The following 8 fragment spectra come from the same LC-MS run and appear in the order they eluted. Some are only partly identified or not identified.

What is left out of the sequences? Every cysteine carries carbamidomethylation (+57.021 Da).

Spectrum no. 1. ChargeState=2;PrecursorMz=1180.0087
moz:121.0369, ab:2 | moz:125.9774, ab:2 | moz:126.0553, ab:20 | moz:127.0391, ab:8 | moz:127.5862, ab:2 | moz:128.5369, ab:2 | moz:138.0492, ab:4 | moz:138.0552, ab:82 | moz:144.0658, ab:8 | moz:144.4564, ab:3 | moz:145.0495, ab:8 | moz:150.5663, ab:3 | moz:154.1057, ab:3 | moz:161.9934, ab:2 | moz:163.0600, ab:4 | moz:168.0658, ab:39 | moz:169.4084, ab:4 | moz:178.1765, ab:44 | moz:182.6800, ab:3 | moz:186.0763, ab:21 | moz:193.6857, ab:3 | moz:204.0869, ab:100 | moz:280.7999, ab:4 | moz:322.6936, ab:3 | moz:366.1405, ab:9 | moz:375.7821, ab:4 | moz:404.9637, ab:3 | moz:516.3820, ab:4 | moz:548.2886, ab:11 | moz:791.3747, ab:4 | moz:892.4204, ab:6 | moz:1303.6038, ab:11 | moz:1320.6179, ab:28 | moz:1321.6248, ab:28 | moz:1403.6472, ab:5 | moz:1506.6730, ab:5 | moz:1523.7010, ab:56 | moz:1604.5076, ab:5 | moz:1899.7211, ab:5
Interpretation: INNSTNEGMNVK plus an N-glycan near 1038 Da; its composition is open
Match probability: 90%
Peak annotations:
138.06: HexNAc fragment oxonium
144.07: HexNAc fragment oxonium
168.07: HexNAc-2H2O oxonium
186.08: HexNAc-H2O oxonium
204.09: HexNAc oxonium
366.14: HexHexNAc oxonium
548.29: y5
791.37: y7
892.42: y8
1320.62: Y0
1321.62: Y0 iso1
1523.70: Y1

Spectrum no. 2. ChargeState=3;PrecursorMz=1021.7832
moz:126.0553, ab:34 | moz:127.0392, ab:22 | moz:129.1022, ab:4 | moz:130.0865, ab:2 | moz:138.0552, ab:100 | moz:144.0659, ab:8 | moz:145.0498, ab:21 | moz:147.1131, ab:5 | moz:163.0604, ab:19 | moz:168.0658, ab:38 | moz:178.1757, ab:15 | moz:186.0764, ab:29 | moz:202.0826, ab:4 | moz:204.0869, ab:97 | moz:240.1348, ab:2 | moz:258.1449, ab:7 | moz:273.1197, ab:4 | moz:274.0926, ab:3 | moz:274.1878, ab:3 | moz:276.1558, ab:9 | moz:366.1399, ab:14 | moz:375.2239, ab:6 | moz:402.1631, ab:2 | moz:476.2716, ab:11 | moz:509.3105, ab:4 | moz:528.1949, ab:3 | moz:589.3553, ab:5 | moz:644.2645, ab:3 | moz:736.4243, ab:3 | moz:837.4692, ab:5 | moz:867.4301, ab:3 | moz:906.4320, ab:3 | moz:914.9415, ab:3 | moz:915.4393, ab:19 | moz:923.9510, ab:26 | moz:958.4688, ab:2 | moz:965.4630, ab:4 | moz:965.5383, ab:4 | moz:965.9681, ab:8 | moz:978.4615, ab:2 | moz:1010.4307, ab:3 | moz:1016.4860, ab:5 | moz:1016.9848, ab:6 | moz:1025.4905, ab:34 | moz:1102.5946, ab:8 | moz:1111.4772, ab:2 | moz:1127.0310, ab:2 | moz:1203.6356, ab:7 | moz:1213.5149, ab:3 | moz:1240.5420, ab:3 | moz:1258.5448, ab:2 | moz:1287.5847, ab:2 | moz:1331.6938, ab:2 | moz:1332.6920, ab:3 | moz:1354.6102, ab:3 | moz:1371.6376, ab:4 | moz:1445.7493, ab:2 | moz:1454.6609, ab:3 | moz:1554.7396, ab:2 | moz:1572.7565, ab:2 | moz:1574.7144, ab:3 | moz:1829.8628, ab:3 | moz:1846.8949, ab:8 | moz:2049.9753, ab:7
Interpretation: NSAEN(HexNAc2Hex5)QTHQTFLTVEK
Match probability: 90%
Peak annotations:
129.10: y1-H2O
130.09: y1-NH3
138.06: HexNAc fragment oxonium
144.07: HexNAc fragment oxonium
147.11: y1
168.07: HexNAc-2H2O oxonium
186.08: HexNAc-H2O oxonium
202.08: b2
204.09: HexNAc oxonium
258.14: y2-H2O
273.12: b3
276.16: y2
366.14: HexHexNAc oxonium
375.22: y3
402.16: b4
476.27: y4
528.19: Hex2HexNAc oxonium
589.36: y5
644.26: b6
736.42: y6
837.47: y7
923.95: Y0++
965.54: y8
1010.43: b9
1025.49: Y1++
1102.59: y9
1111.48: b10
1127.03: Y2++
1203.64: y10
1240.54: b11-H2O
1258.54: b11
1331.69: y11
1332.69: y11 iso1
1354.61: b12-NH3
1371.64: b12
1445.75: y12
1454.66: b13-H2O
1846.89: Y0
2049.98: Y1

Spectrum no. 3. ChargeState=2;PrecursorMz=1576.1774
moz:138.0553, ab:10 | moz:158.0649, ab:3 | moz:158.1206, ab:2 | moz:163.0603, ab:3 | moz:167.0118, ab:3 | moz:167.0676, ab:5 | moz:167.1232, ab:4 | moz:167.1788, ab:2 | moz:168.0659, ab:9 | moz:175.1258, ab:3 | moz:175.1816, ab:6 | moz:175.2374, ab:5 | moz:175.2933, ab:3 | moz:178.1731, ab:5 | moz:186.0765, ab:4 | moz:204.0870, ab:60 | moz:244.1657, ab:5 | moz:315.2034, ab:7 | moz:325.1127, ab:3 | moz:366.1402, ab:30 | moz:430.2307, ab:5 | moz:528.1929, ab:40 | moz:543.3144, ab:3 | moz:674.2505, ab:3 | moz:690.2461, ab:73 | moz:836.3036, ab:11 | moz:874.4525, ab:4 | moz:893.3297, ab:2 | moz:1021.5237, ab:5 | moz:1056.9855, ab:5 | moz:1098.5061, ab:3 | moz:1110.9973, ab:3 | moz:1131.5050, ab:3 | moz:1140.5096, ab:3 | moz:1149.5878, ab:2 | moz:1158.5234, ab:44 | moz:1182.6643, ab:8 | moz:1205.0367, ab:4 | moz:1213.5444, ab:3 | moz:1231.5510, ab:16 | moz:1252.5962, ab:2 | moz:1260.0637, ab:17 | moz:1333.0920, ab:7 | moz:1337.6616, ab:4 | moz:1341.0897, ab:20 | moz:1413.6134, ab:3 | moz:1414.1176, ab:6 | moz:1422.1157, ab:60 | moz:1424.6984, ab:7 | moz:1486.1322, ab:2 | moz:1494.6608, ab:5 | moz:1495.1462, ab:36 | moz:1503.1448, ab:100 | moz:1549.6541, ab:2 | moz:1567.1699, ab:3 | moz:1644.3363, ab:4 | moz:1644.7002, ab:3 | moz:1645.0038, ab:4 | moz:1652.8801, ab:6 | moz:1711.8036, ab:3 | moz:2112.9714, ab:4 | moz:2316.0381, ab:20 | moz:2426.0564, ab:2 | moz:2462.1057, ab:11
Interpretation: GTN(HexNAc2Hex3Fuc1)ESEASSTQFTTEIDAPK
Match probability: 90%
Peak annotations:
138.06: HexNAc fragment oxonium
168.07: HexNAc-2H2O oxonium
186.08: HexNAc-H2O oxonium
204.09: HexNAc oxonium
244.17: y2
315.20: y3
366.14: HexHexNAc oxonium
430.23: y4
528.19: Hex2HexNAc oxonium
543.31: y5
874.45: y8
1021.52: y9
1056.99: Y0++
1149.59: y10
1158.52: Y1++
1231.55: Y1+Fuc++
1260.06: Y2++
1333.09: Y2+Fuc++
1337.66: y12
1341.09: Y3++
1422.12: Y4++
1424.70: y13
1503.14: Y5++
1711.80: y16
2112.97: Y0
2316.04: Y1
2462.11: Y1+Fuc

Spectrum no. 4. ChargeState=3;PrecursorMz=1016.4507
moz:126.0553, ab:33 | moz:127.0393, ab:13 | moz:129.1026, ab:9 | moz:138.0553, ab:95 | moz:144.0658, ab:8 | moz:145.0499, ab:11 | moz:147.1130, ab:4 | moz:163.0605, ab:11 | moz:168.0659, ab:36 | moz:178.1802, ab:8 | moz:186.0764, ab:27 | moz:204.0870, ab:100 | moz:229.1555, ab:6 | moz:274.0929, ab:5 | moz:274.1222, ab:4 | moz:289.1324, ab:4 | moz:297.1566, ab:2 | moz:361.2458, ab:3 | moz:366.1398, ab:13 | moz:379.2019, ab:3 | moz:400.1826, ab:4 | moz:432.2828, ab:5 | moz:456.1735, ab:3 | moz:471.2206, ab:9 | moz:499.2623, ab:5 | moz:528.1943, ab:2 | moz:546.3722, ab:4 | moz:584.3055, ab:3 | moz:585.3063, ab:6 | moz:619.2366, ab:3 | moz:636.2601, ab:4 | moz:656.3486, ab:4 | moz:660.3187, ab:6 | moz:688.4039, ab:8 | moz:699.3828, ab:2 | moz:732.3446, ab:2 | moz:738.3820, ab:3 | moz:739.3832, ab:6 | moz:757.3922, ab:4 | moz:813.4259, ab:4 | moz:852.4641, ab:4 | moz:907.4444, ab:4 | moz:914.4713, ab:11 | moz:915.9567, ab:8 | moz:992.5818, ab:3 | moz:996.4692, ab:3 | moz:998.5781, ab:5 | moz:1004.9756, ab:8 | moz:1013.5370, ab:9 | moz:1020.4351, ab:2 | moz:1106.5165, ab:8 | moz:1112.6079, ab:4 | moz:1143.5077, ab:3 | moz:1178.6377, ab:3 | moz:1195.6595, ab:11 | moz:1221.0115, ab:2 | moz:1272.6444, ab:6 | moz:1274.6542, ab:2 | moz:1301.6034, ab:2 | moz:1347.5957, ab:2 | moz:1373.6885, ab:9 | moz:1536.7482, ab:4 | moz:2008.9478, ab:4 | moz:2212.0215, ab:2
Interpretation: SDVGNYTCVVTNTVTNHK with an N-glycan of about 1038 Da, composition not settled
Match probability: 90%
Peak annotations:
129.10: y1-H2O
138.06: HexNAc fragment oxonium
144.07: HexNAc fragment oxonium
147.11: y1
168.07: HexNAc-2H2O oxonium
186.08: HexNAc-H2O oxonium
204.09: HexNAc oxonium
366.14: HexHexNAc oxonium
456.17: b5-NH3
499.26: y4
528.19: Hex2HexNAc oxonium
619.24: b6-NH3
636.26: b6
699.38: y6
813.43: y7
914.47: y8
1004.98: Y0++
1013.54: y9
1106.52: Y1++
1112.61: y10
1272.64: y11
1373.69: y12
1536.75: y13
2008.95: Y0
2212.02: Y1

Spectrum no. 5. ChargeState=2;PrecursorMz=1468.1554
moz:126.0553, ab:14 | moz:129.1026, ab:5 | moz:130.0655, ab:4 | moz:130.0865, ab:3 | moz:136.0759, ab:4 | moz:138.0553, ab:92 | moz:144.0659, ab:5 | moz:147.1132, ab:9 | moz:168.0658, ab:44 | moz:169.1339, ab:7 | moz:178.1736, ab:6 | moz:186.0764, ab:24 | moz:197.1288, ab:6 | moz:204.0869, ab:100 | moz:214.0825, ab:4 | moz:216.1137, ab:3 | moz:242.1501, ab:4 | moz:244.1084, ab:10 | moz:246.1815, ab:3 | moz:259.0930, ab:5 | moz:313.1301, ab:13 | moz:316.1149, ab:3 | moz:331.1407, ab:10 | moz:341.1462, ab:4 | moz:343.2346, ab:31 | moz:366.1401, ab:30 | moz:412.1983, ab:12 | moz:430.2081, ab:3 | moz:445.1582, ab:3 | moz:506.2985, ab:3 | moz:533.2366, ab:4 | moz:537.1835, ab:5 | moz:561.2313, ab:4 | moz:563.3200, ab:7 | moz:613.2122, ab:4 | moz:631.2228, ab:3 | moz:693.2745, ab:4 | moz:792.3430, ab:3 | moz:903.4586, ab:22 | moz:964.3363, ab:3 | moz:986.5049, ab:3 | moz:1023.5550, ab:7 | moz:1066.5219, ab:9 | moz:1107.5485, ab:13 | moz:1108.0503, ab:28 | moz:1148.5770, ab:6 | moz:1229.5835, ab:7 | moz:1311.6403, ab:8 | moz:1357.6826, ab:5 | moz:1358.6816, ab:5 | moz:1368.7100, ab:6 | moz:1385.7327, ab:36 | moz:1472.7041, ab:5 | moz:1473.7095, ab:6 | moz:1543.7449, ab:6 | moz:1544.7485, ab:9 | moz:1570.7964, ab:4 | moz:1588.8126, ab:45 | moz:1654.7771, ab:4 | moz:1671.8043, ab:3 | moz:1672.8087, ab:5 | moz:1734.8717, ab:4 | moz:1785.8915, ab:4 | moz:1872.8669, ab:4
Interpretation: unknown

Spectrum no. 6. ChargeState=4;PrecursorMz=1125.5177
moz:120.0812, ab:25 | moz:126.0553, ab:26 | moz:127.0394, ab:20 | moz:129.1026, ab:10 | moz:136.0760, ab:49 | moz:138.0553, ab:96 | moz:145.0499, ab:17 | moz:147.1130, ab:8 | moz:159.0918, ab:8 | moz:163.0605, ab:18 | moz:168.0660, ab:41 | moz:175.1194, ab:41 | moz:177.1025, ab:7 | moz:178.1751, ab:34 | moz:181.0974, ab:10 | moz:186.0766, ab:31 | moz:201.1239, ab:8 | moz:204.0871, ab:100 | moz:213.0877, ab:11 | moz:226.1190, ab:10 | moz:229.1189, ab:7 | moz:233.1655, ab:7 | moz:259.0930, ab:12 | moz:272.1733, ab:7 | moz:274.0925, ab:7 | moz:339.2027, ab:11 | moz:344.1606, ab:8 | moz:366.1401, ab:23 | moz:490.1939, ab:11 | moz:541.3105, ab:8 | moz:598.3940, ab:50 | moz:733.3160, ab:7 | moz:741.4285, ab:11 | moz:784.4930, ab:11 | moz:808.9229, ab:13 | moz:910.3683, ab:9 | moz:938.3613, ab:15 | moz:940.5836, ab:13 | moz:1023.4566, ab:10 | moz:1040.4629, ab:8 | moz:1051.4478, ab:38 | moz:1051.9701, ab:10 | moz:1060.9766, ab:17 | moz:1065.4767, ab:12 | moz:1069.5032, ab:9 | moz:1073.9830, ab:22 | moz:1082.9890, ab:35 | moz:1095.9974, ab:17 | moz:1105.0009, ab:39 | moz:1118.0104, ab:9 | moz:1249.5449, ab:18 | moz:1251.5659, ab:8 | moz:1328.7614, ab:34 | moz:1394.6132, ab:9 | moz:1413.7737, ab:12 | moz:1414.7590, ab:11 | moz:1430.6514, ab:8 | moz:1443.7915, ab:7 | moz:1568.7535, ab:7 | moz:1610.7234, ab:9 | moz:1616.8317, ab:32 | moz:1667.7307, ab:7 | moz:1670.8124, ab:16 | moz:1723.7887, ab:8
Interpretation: no confident match

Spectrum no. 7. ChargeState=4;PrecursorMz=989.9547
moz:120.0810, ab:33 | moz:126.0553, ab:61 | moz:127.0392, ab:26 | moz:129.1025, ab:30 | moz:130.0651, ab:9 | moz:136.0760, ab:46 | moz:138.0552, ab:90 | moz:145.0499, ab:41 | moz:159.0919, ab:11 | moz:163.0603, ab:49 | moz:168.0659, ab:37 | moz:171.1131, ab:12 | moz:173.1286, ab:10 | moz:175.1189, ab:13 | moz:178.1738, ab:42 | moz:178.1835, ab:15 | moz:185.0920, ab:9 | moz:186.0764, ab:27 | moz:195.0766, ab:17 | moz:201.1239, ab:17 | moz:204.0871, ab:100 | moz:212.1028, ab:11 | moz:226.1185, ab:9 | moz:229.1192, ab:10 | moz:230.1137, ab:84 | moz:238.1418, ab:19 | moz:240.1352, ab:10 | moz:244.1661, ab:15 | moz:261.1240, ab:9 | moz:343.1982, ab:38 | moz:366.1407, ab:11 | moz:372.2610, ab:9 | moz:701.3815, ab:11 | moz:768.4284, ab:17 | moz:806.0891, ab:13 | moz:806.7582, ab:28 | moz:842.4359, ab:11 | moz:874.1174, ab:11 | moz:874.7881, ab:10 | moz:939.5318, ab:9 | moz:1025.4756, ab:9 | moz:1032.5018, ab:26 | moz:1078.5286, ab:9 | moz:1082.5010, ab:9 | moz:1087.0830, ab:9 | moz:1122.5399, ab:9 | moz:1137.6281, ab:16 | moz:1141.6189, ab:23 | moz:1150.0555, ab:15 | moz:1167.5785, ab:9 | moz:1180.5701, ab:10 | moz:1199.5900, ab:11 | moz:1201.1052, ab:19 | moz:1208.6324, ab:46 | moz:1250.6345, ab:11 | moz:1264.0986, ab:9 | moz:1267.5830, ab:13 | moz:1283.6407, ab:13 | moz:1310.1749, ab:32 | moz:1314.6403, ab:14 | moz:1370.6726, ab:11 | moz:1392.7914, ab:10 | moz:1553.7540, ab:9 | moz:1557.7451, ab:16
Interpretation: N(HexNAc2Hex7)ESAHISDAVGVVAQAVHELLEK
Match probability: 90%
Peak annotations:
129.10: y1-H2O
138.06: HexNAc fragment oxonium
168.07: HexNAc-2H2O oxonium
186.08: HexNAc-H2O oxonium
204.09: HexNAc oxonium
366.14: HexHexNAc oxonium
768.43: y6
806.09: Y0+++
939.53: y18++
1087.08: y21++
1137.63: y10
1180.57: b12
1208.63: Y0++
1310.17: Y1++
1392.79: y13

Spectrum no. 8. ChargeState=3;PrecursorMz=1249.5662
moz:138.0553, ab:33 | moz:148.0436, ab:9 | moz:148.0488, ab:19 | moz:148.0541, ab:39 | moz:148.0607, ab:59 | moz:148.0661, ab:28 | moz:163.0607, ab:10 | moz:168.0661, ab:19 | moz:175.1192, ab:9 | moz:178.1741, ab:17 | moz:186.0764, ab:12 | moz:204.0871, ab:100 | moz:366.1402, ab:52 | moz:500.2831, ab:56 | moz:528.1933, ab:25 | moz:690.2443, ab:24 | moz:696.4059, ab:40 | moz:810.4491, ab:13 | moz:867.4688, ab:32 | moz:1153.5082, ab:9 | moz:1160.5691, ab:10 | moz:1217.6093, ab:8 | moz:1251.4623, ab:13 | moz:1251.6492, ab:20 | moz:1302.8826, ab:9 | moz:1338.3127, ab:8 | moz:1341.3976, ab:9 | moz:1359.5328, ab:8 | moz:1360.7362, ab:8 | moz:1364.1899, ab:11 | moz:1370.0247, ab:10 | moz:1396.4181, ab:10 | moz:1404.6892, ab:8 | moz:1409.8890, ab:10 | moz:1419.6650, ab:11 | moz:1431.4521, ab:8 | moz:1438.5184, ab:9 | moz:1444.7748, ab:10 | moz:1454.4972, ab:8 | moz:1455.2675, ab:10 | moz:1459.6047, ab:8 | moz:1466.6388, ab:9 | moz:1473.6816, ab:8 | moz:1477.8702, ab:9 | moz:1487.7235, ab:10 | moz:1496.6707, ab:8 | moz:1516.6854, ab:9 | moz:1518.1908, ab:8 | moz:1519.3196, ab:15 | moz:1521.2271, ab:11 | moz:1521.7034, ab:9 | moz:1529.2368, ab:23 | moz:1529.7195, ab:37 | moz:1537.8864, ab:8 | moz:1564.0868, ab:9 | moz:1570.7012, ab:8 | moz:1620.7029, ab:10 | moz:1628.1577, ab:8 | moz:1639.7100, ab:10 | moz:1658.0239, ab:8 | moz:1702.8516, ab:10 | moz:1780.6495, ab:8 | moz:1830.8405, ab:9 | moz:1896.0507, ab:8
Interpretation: no confident match

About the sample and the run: The study develops StrucGP, an algorithm for interpreting site-specific N-glycan structures on intact glycopeptides from tandem mass spectra. Intact glycopeptides from mouse brain, Drosophila cells and a mixture of four standard glycoproteins were analysed, using different combinations of desalting and enrichment columns and exoglycosidase digestions (sialidase, fucosidase, hexosaminidase, galactosidase) to validate the structure assignments. Conditions of this sample: organism: Mus musculus; material: brain; treatment: hexosaminidase. Digestion: trypsin. For these measurements the instrument was Orbitrap Fusion Lumos and fragmentation was done by HCD.